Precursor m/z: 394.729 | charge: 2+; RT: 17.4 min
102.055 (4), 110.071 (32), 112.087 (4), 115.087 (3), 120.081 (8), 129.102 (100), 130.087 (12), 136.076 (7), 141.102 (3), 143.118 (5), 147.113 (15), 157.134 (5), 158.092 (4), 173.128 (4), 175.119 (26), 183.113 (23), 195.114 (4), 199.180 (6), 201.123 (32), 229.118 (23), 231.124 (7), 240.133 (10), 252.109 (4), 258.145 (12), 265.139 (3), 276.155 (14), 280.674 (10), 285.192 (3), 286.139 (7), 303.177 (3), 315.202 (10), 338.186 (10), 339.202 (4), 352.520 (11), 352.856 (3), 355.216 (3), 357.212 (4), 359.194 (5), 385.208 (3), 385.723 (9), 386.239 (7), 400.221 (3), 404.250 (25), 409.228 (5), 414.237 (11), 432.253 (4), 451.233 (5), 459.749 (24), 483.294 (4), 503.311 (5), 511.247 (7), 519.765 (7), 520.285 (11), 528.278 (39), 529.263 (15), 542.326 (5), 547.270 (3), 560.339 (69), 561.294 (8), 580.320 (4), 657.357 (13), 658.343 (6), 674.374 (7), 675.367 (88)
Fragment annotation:
mz,ion
147.113,y1 +K
276.155,y2 +E
404.250,y3 +K
560.339,y5 +GV
280.674,y5 2+
675.367,y6 +D
338.186,y6 2+
229.118,b2 +LD
286.139,b3 +G
385.208,b4 +V
129.102,y1-H2O
130.087,y1-NH3
386.239,y3-H2O
542.326,y5-H2O
657.357,y6-H2O
658.343,y6-NH3
201.123,a2
258.145,a3
357.212,a4
385.723,p-H2O 2+
285.192,int GVK
400.221,int DGVK
414.237,int GVKE
102.055,imm E
Sequence: LDGVKEK
Match confidence: high, 99%
Mods: none
Monoisotopic mass: 787.4440 Da
Explained intensity: 59%
Backbone bonds with an ion: 6 of 6
Protein match: Albumin (Alb, P07724)
Position in protein: 206-212
Species: Mus musculus
Neutral mass: 787.443 Da

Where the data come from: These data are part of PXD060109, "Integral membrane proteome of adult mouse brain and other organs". The sample derives from Mus musculus. Sample details: genotype: wild type; material: lung; extract: integral membrane fraction (carbonate-extracted); time: adult. Digest: trypsin.